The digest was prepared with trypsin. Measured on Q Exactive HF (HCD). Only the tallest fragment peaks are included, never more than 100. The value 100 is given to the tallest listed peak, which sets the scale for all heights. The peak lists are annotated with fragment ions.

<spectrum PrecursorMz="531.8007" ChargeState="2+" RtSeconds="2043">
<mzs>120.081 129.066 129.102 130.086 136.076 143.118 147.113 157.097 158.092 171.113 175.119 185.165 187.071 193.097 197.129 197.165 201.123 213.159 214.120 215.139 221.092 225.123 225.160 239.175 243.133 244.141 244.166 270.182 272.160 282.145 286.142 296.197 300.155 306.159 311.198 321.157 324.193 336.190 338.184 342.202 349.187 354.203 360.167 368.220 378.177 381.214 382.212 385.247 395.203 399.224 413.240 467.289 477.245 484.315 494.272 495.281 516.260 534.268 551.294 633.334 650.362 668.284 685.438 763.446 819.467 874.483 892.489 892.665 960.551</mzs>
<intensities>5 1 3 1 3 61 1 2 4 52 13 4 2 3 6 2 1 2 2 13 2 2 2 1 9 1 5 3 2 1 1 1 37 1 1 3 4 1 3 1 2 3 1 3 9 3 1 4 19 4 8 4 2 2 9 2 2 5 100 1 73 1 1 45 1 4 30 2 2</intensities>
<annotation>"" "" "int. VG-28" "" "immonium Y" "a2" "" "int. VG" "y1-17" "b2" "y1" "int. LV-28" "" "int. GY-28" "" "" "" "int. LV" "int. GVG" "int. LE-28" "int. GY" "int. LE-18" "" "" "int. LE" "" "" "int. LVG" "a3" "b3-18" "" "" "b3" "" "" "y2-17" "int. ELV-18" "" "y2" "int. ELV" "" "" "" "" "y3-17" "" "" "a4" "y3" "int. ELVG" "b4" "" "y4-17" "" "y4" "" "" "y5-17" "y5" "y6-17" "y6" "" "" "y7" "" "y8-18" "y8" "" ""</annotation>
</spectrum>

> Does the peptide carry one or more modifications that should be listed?
No reportable modification.

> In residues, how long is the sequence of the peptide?
The peptide has 10 residues.

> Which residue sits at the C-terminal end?
Arginine, i.e. R.

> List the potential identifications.
GLELVGVGYR
Estimated probability: 99%

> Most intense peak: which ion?
m/z 551.294 is due to y5, that is, the last 5 residues (GVGYR), charge 1+.

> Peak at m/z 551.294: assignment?
Peak at m/z 551.294, assigned y5: the last 5 residues (GVGYR), charge 1+.